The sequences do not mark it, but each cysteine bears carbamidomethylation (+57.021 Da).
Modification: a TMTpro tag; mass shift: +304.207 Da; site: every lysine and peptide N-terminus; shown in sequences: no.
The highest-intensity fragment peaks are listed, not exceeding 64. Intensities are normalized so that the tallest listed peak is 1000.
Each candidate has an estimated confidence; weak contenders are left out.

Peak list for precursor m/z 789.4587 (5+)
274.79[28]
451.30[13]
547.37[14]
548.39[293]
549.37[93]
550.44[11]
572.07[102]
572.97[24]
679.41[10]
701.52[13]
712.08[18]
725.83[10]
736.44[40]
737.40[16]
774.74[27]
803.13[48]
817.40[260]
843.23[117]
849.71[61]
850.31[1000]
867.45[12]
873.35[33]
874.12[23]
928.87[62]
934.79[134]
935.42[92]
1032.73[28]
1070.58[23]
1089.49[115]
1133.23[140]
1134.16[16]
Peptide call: RGDHPWIPKPVQIPATSQPSPPVLGMPK
Confidence in the match: fairly high
PTMs: only the fixed ones
Elemental formula: C163[13C]21H295N41[15N]6O45S
Monoisotopic mass: 3942.2488 Da
Error: +2.1 ppm
Bonds covered: 7 of 27
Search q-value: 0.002
Observed mass: 3942.257 Da
Order not fixed by the main ion series: R1-P5, W6-Q18, P19-S20, P21-L24
Ion assignments: y2++ 274.79, y1 451.30, y2 548.39, y2 13C 549.37, y8++ 572.07, y3 679.41, y4 736.44, y4 13C 737.40, b5 867.45, b18+++ 873.35, b20+++ 934.79

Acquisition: Sample from Rattus norvegicus. Conditions of this sample: strain: Sprague Dawley; material: supraoptic nucleus (neuronal cell bodies); group: treatments mixed within TMT plex: control and 48 h water deprivation; fraction: 13. The digest was prepared with trypsin. Fragment spectra were generated by CID and measured on Orbitrap Fusion Lumos. Fragment masses are of low resolution, good to about 0.5 m/z.